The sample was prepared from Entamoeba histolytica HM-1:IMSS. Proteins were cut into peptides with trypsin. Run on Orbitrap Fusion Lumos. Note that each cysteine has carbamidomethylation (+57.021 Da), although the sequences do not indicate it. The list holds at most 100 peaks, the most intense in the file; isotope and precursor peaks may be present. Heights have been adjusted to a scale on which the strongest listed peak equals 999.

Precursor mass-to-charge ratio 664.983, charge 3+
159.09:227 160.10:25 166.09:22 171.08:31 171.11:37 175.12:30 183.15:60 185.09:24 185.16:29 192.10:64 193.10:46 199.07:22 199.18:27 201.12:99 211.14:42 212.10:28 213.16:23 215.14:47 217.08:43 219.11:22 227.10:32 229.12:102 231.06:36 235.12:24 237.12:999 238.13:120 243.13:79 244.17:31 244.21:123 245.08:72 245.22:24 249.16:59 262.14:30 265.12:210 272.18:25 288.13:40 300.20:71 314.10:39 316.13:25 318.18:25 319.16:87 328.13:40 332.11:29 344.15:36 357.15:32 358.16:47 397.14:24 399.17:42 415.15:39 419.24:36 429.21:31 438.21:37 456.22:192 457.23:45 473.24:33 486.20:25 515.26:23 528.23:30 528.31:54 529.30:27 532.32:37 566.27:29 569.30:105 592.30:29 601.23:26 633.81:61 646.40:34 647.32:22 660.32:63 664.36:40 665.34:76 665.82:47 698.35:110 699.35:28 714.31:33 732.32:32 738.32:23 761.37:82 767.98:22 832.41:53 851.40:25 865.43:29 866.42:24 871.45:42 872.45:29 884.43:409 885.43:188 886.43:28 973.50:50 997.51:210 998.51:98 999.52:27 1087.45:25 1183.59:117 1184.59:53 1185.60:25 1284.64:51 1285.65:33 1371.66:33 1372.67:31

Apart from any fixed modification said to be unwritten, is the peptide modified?
None.

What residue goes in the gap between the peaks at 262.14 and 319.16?
A difference of 57.02 is observed; it matches glycine (G), residue mass 57.02.

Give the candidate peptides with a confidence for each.
TYLDESTWIWEIHGDK [99%]

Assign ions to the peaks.
159.09: imm(W), 160.10: imm(W) 13C, 199.07: ES-H2O internal, 201.12: LD-CO internal, 215.14: EI-CO internal, 217.08: ES internal, 229.12: LD internal, 237.12: a2, 238.13: a2 13C, 243.13: EI internal, 245.08: DE internal, 262.14: y2, 265.12: b2, 288.13: TW internal, 314.10: DES-H2O internal, 316.13: WE internal, 319.16: y3, 332.11: DES internal, 358.16: LDE internal, 429.21: IWE internal, 438.21: y4-H2O, 456.22: y4, 457.23: y4 13C, 566.27: WEIH internal, 569.30: y5, 592.30: y9²⁺, 633.81: y10-H2O²⁺, 698.35: y6, 699.35: y6 13C, 884.43: y7, 885.43: y7 13C, 886.43: y7 13C2, 997.51: y8, 998.51: y8 13C, 999.52: y8 13C2, 1183.59: y9, 1184.59: y9 13C, 1185.60: y9 13C2, 1284.64: y10, 1285.65: y10 13C, 1371.66: y11, 1372.67: y11 13C

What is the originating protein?
Uncharacterized protein (EHI_177440, C4LY47), residues 737 to 752.

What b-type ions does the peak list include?
b2.

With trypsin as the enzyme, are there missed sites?
No, none.

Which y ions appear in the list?
y2, y3, y4, y5, y6, y7, y8, y9, y10 and y11.